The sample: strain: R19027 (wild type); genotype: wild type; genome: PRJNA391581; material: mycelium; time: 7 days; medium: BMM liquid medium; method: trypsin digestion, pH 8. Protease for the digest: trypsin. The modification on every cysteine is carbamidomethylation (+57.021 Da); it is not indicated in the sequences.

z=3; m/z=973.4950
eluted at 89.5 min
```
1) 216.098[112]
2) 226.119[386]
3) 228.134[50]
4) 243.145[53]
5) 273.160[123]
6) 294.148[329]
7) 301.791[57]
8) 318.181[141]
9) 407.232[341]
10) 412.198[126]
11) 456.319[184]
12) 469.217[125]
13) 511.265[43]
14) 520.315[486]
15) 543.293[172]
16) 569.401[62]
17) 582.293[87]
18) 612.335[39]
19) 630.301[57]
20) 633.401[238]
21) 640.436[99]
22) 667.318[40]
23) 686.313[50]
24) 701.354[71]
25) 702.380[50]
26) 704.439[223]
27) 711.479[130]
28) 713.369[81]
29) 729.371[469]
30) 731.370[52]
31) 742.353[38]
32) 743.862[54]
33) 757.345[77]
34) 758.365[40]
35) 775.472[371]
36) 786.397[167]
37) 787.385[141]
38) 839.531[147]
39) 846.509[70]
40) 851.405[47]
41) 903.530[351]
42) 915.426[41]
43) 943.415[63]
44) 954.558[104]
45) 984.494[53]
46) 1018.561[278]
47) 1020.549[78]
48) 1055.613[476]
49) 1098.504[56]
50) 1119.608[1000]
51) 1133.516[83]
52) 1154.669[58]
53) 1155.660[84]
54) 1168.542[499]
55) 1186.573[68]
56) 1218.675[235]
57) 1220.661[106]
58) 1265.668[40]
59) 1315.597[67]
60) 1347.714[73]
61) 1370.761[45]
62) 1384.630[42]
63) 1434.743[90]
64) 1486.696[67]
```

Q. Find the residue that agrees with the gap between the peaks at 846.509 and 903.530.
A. The step is 57.021; glycine (G) has residue mass 57.021 and matches it.

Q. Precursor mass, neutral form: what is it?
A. (m/z − 1.00728) × 3 = 2917.463 Da.

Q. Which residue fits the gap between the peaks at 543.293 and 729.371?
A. Delta = 186.078; match: tryptophan (W) (residue mass 186.079).

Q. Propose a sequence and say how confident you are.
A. VAFPQWGPTTTGGNASQVTDGAAAILLM[+15.9949]K 0.99

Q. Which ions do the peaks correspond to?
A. y2 +M[+15.9949]K 294.148 | y3 +L 407.232 | y4 +L 520.315 | y5 +I 633.401 | y6 +A 704.439 | y7 +A 775.472 | y8 +A 846.509 | y9 +G 903.530 | y10 +D 1018.561 | y11 +T 1119.608 | y12 +V 1218.675 | b3 +VAF 318.181 | b5 +PQ 543.293 | b6 +W 729.371 | b7 +G 786.397 | b9 +PT 984.494 | y4-CH4SO 456.319 | y5-CH4SO 569.401 | y6-CH4SO 640.436 | y7-CH4SO 711.479 | y9-CH4SO 839.531 | y10-CH4SO 954.558 | y11-CH4SO 1055.613 | internal-SQ 216.098 | internal-PQ 226.119 | internal-QV 228.134 | internal-PQW 412.198 | internal-PQWG 469.217 | internal-PQWGPT 667.318

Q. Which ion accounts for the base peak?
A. The ion y11 accounts for m/z 1119.608: the last 11 residues (TDGAAAILLMK), charge 1+.

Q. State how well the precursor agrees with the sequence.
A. Calculated m/z: 973.4954; error: -0.4 ppm.

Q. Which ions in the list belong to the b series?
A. b3, b5, b6, b7 and b9.

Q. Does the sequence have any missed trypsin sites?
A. Count: 0.